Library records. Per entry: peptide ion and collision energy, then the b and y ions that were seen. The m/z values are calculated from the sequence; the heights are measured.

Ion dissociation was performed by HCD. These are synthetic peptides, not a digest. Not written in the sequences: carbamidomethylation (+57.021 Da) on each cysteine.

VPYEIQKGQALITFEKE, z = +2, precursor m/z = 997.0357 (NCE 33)
mz = 148.060 RelativeIntensity = 4 assignment = y1
mz = 197.128 RelativeIntensity = 42 assignment = b2
mz = 276.155 RelativeIntensity = 100 assignment = y2
mz = 360.192 RelativeIntensity = 16 assignment = b3
mz = 405.198 RelativeIntensity = 37 assignment = y3
mz = 489.234 RelativeIntensity = 80 assignment = b4
mz = 552.266 RelativeIntensity = 34 assignment = y4
mz = 557.798 RelativeIntensity = 8 assignment = b10(2+)
mz = 602.318 RelativeIntensity = 42 assignment = b5
mz = 614.340 RelativeIntensity = 15 assignment = b11(2+)
mz = 653.314 RelativeIntensity = 63 assignment = y5
mz = 721.406 RelativeIntensity = 10 assignment = b13(2+)
mz = 730.377 RelativeIntensity = 36 assignment = b6
mz = 766.398 RelativeIntensity = 19 assignment = y6
mz = 817.443 RelativeIntensity = 5 assignment = y14(2+)
mz = 858.472 RelativeIntensity = 17 assignment = b7
mz = 859.462 RelativeIntensity = 15 assignment = b15(2+)
mz = 879.482 RelativeIntensity = 12 assignment = y7
mz = 898.975 RelativeIntensity = 5 assignment = y15(2+)
mz = 915.493 RelativeIntensity = 10 assignment = b8
mz = 947.501 RelativeIntensity = 33 assignment = y16(2+)
mz = 950.519 RelativeIntensity = 11 assignment = y8
mz = 1043.552 RelativeIntensity = 13 assignment = b9
mz = 1078.578 RelativeIntensity = 7 assignment = y9
mz = 1114.589 RelativeIntensity = 16 assignment = b10
mz = 1135.599 RelativeIntensity = 42 assignment = y10
mz = 1227.673 RelativeIntensity = 22 assignment = b11
mz = 1263.694 RelativeIntensity = 26 assignment = y11
mz = 1340.757 RelativeIntensity = 11 assignment = b12
mz = 1391.753 RelativeIntensity = 15 assignment = y12
mz = 1441.805 RelativeIntensity = 6 assignment = b13
mz = 1504.837 RelativeIntensity = 11 assignment = y13
mz = 1796.943 RelativeIntensity = 4 assignment = y15

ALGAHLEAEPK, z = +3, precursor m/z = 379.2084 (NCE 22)
mz = 185.128 RelativeIntensity = 9 assignment = b2
mz = 244.166 RelativeIntensity = 20 assignment = y2
mz = 412.219 RelativeIntensity = 16 assignment = y7(2+)
mz = 444.245 RelativeIntensity = 2 assignment = y4
mz = 447.738 RelativeIntensity = 3 assignment = y8(2+)
mz = 476.248 RelativeIntensity = 100 assignment = y9(2+)
mz = 532.790 RelativeIntensity = 23 assignment = y10(2+)
mz = 573.288 RelativeIntensity = 5 assignment = y5
mz = 686.372 RelativeIntensity = 7 assignment = y6
mz = 823.431 RelativeIntensity = 1 assignment = y7

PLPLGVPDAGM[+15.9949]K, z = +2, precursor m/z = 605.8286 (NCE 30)
mz = 147.113 RelativeIntensity = 2 assignment = y1
mz = 211.144 RelativeIntensity = 50 assignment = b2
mz = 294.148 RelativeIntensity = 1 assignment = y2
mz = 308.197 RelativeIntensity = 6 assignment = b3
mz = 351.170 RelativeIntensity = 2 assignment = y3
mz = 421.281 RelativeIntensity = 2 assignment = b4
mz = 422.207 RelativeIntensity = 14 assignment = y4
mz = 478.302 RelativeIntensity = 2 assignment = b5
mz = 500.760 RelativeIntensity = 100 assignment = y10(2+)
mz = 537.234 RelativeIntensity = 1 assignment = y5
mz = 557.302 RelativeIntensity = 7 assignment = y11(2+)
mz = 577.371 RelativeIntensity = 3 assignment = b6
mz = 634.286 RelativeIntensity = 71 assignment = y6
mz = 733.355 RelativeIntensity = 4 assignment = y7
mz = 790.376 RelativeIntensity = 42 assignment = y8
mz = 903.460 RelativeIntensity = 12 assignment = y9
mz = 1000.513 RelativeIntensity = 43 assignment = y10

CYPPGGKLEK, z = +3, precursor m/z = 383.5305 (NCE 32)
mz = 147.113 RelativeIntensity = 31 assignment = y1
mz = 276.155 RelativeIntensity = 10 assignment = y2
mz = 324.101 RelativeIntensity = 14 assignment = b2
mz = 364.719 RelativeIntensity = 89 assignment = y7(2+)
mz = 389.239 RelativeIntensity = 15 assignment = y3
mz = 413.245 RelativeIntensity = 74 assignment = y8(2+)
mz = 421.154 RelativeIntensity = 9 assignment = b3
mz = 517.334 RelativeIntensity = 4 assignment = y4
mz = 574.356 RelativeIntensity = 8 assignment = y5
mz = 631.377 RelativeIntensity = 42 assignment = y6
mz = 728.430 RelativeIntensity = 100 assignment = y7
mz = 825.483 RelativeIntensity = 4 assignment = y8

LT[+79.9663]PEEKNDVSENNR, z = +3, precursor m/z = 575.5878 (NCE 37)
mz = 175.119 RelativeIntensity = 6 assignment = y1
mz = 289.162 RelativeIntensity = 4 assignment = y2
mz = 295.105 RelativeIntensity = 12 assignment = b2
mz = 310.143 RelativeIntensity = 10 assignment = y5(2+)
mz = 403.205 RelativeIntensity = 17 assignment = y3
mz = 532.247 RelativeIntensity = 16 assignment = y4
mz = 538.260 RelativeIntensity = 7 assignment = y9(2+)
mz = 602.781 RelativeIntensity = 6 assignment = y10(2+)
mz = 619.279 RelativeIntensity = 100 assignment = y5
mz = 667.303 RelativeIntensity = 4 assignment = y11(2+)
mz = 715.829 RelativeIntensity = 23 assignment = y12(2+)
mz = 718.348 RelativeIntensity = 29 assignment = y6
mz = 833.375 RelativeIntensity = 20 assignment = y7
mz = 947.418 RelativeIntensity = 37 assignment = y8
mz = 1075.513 RelativeIntensity = 11 assignment = y9
mz = 1204.555 RelativeIntensity = 13 assignment = y10
mz = 1333.598 RelativeIntensity = 5 assignment = y11

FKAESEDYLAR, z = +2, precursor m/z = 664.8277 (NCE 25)
mz = 175.119 RelativeIntensity = 5 assignment = y1
mz = 246.156 RelativeIntensity = 3 assignment = y2
mz = 276.171 RelativeIntensity = 43 assignment = b2
mz = 347.208 RelativeIntensity = 11 assignment = b3
mz = 359.240 RelativeIntensity = 2 assignment = y3
mz = 476.250 RelativeIntensity = 7 assignment = b4
mz = 522.303 RelativeIntensity = 9 assignment = y4
mz = 563.282 RelativeIntensity = 2 assignment = b5
mz = 591.293 RelativeIntensity = 25 assignment = y10(2+)
mz = 637.330 RelativeIntensity = 6 assignment = y5
mz = 692.325 RelativeIntensity = 1 assignment = b6
mz = 766.373 RelativeIntensity = 6 assignment = y6
mz = 807.352 RelativeIntensity = 5 assignment = b7
mz = 853.405 RelativeIntensity = 24 assignment = y7
mz = 982.448 RelativeIntensity = 24 assignment = y8
mz = 1053.485 RelativeIntensity = 100 assignment = y9
mz = 1083.499 RelativeIntensity = 2 assignment = b9
mz = 1154.536 RelativeIntensity = 2 assignment = b10

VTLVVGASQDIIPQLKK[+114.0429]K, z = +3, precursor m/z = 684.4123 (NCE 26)
mz = 147.113 RelativeIntensity = 1 assignment = y1
mz = 201.123 RelativeIntensity = 12 assignment = b2
mz = 314.207 RelativeIntensity = 12 assignment = b3
mz = 413.276 RelativeIntensity = 19 assignment = b4
mz = 428.274 RelativeIntensity = 3 assignment = y6(2+)
mz = 512.344 RelativeIntensity = 6 assignment = b5
mz = 517.346 RelativeIntensity = 1 assignment = y3
mz = 662.901 RelativeIntensity = 2 assignment = y10(2+)
mz = 706.417 RelativeIntensity = 11 assignment = y11(2+)
mz = 741.936 RelativeIntensity = 12 assignment = y12(2+)
mz = 770.446 RelativeIntensity = 85 assignment = y13(2+)
mz = 819.981 RelativeIntensity = 100 assignment = y14(2+)
mz = 855.541 RelativeIntensity = 25 assignment = y6
mz = 869.515 RelativeIntensity = 43 assignment = y15(2+)
mz = 926.057 RelativeIntensity = 33 assignment = y16(2+)
mz = 968.625 RelativeIntensity = 4 assignment = y7
mz = 970.520 RelativeIntensity = 1 assignment = b10
mz = 976.581 RelativeIntensity = 6 assignment = y17(2+)
mz = 1081.709 RelativeIntensity = 2 assignment = y8
mz = 1196.736 RelativeIntensity = 2 assignment = y9

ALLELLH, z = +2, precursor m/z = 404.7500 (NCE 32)
mz = 156.077 RelativeIntensity = 100 assignment = y1
mz = 185.128 RelativeIntensity = 22 assignment = b2
mz = 269.161 RelativeIntensity = 31 assignment = y2
mz = 298.213 RelativeIntensity = 1 assignment = b3
mz = 312.689 RelativeIntensity = 2 assignment = y5(2+)
mz = 382.245 RelativeIntensity = 14 assignment = y3
mz = 511.287 RelativeIntensity = 19 assignment = y4
mz = 624.372 RelativeIntensity = 26 assignment = y5
mz = 737.456 RelativeIntensity = 2 assignment = y6

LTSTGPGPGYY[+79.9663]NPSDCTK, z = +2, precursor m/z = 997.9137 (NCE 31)
mz = 147.113 RelativeIntensity = 4 assignment = y1
mz = 215.139 RelativeIntensity = 7 assignment = b2
mz = 248.160 RelativeIntensity = 8 assignment = y2
mz = 408.191 RelativeIntensity = 19 assignment = y3
mz = 460.240 RelativeIntensity = 2 assignment = b5
mz = 523.218 RelativeIntensity = 11 assignment = y4
mz = 610.250 RelativeIntensity = 6 assignment = y5
mz = 614.314 RelativeIntensity = 2 assignment = b7
mz = 691.260 RelativeIntensity = 45 assignment = y11(2+)
mz = 707.303 RelativeIntensity = 49 assignment = y6
mz = 719.771 RelativeIntensity = 12 assignment = y12(2+)
mz = 768.297 RelativeIntensity = 100 assignment = y13(2+)
mz = 796.808 RelativeIntensity = 38 assignment = y14(2+)
mz = 821.346 RelativeIntensity = 18 assignment = y7
mz = 847.332 RelativeIntensity = 7 assignment = y15(2+)
mz = 890.848 RelativeIntensity = 4 assignment = y16(2+)
mz = 931.452 RelativeIntensity = 1 assignment = b10
mz = 1064.375 RelativeIntensity = 20 assignment = y8
mz = 1227.439 RelativeIntensity = 8 assignment = y9
mz = 1284.460 RelativeIntensity = 11 assignment = y10
mz = 1288.525 RelativeIntensity = 2 assignment = b12
mz = 1381.513 RelativeIntensity = 24 assignment = y11
mz = 1438.534 RelativeIntensity = 9 assignment = y12
mz = 1535.587 RelativeIntensity = 11 assignment = y13
mz = 1592.609 RelativeIntensity = 3 assignment = y14

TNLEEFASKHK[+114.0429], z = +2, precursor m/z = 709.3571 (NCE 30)
mz = 216.098 RelativeIntensity = 100 assignment = b2
mz = 261.156 RelativeIntensity = 23 assignment = y1
mz = 329.182 RelativeIntensity = 33 assignment = b3
mz = 398.215 RelativeIntensity = 48 assignment = y2
mz = 416.227 RelativeIntensity = 3 assignment = y6(2+)
mz = 458.225 RelativeIntensity = 16 assignment = b4
mz = 480.749 RelativeIntensity = 5 assignment = y7(2+)
mz = 526.310 RelativeIntensity = 11 assignment = y3
mz = 545.270 RelativeIntensity = 7 assignment = y8(2+)
mz = 587.267 RelativeIntensity = 9 assignment = b5
mz = 601.812 RelativeIntensity = 28 assignment = y9(2+)
mz = 613.342 RelativeIntensity = 31 assignment = y4
mz = 658.833 RelativeIntensity = 15 assignment = y10(2+)
mz = 684.379 RelativeIntensity = 38 assignment = y5
mz = 831.447 RelativeIntensity = 53 assignment = y6
mz = 960.490 RelativeIntensity = 54 assignment = y7
mz = 1089.532 RelativeIntensity = 52 assignment = y8
mz = 1202.616 RelativeIntensity = 22 assignment = y9

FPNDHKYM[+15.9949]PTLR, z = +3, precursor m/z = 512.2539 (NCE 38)
mz = 175.119 RelativeIntensity = 31 assignment = y1
mz = 243.655 RelativeIntensity = 7 assignment = y4(2+)
mz = 245.128 RelativeIntensity = 7 assignment = b2
mz = 288.203 RelativeIntensity = 5 assignment = y2
mz = 317.173 RelativeIntensity = 1 assignment = y5(2+)
mz = 389.251 RelativeIntensity = 10 assignment = y3
mz = 462.752 RelativeIntensity = 9 assignment = y7(2+)
mz = 474.198 RelativeIntensity = 3 assignment = b4
mz = 486.303 RelativeIntensity = 100 assignment = y4
mz = 531.282 RelativeIntensity = 31 assignment = y8(2+)
mz = 588.795 RelativeIntensity = 7 assignment = y9(2+)
mz = 611.257 RelativeIntensity = 2 assignment = b5
mz = 633.339 RelativeIntensity = 14 assignment = y5
mz = 645.817 RelativeIntensity = 24 assignment = y10(2+)
mz = 694.343 RelativeIntensity = 11 assignment = y11(2+)
mz = 796.402 RelativeIntensity = 32 assignment = y6
mz = 902.416 RelativeIntensity = 2 assignment = b7
mz = 924.497 RelativeIntensity = 13 assignment = y7
mz = 1061.556 RelativeIntensity = 2 assignment = y8

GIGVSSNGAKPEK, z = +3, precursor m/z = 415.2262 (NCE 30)
mz = 147.113 RelativeIntensity = 38 assignment = y1
mz = 171.113 RelativeIntensity = 51 assignment = b2
mz = 187.108 RelativeIntensity = 4 assignment = y3(2+)
mz = 228.134 RelativeIntensity = 20 assignment = b3
mz = 276.155 RelativeIntensity = 5 assignment = y2
mz = 315.184 RelativeIntensity = 4 assignment = y6(2+)
mz = 327.203 RelativeIntensity = 4 assignment = b4
mz = 372.206 RelativeIntensity = 20 assignment = y7(2+)
mz = 373.208 RelativeIntensity = 93 assignment = y3
mz = 414.235 RelativeIntensity = 5 assignment = b5
mz = 415.722 RelativeIntensity = 36 assignment = y8(2+)
mz = 459.238 RelativeIntensity = 100 assignment = y9(2+)
mz = 501.303 RelativeIntensity = 15 assignment = y4
mz = 508.772 RelativeIntensity = 11 assignment = y10(2+)
mz = 537.283 RelativeIntensity = 65 assignment = y11(2+)
mz = 549.283 RelativeIntensity = 9 assignment = b12(2+)
mz = 572.340 RelativeIntensity = 11 assignment = y5
mz = 629.362 RelativeIntensity = 49 assignment = y6
mz = 743.405 RelativeIntensity = 39 assignment = y7
mz = 830.437 RelativeIntensity = 39 assignment = y8
mz = 917.469 RelativeIntensity = 97 assignment = y9

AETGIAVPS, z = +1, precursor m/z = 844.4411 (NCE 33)
mz = 201.087 RelativeIntensity = 30 assignment = b2
mz = 203.103 RelativeIntensity = 61 assignment = y2
mz = 302.135 RelativeIntensity = 18 assignment = b3
mz = 302.171 RelativeIntensity = 13 assignment = y3
mz = 359.156 RelativeIntensity = 32 assignment = b4
mz = 373.208 RelativeIntensity = 12 assignment = y4
mz = 472.240 RelativeIntensity = 63 assignment = b5
mz = 543.277 RelativeIntensity = 100 assignment = b6
mz = 642.346 RelativeIntensity = 26 assignment = b7

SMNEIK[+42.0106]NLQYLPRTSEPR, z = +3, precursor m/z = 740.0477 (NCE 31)
mz = 175.119 RelativeIntensity = 6 assignment = y1
mz = 219.080 RelativeIntensity = 8 assignment = b2
mz = 272.172 RelativeIntensity = 37 assignment = y2
mz = 333.123 RelativeIntensity = 8 assignment = b3
mz = 421.728 RelativeIntensity = 7 assignment = y7(2+)
mz = 462.165 RelativeIntensity = 10 assignment = b4
mz = 478.270 RelativeIntensity = 8 assignment = y8(2+)
mz = 559.801 RelativeIntensity = 9 assignment = y9(2+)
mz = 623.831 RelativeIntensity = 11 assignment = y10(2+)
mz = 680.373 RelativeIntensity = 19 assignment = y11(2+)
mz = 737.394 RelativeIntensity = 56 assignment = y12(2+)
mz = 822.447 RelativeIntensity = 100 assignment = y13(2+)
mz = 878.989 RelativeIntensity = 54 assignment = y14(2+)
mz = 943.510 RelativeIntensity = 28 assignment = y15(2+)
mz = 1000.532 RelativeIntensity = 48 assignment = y16(2+)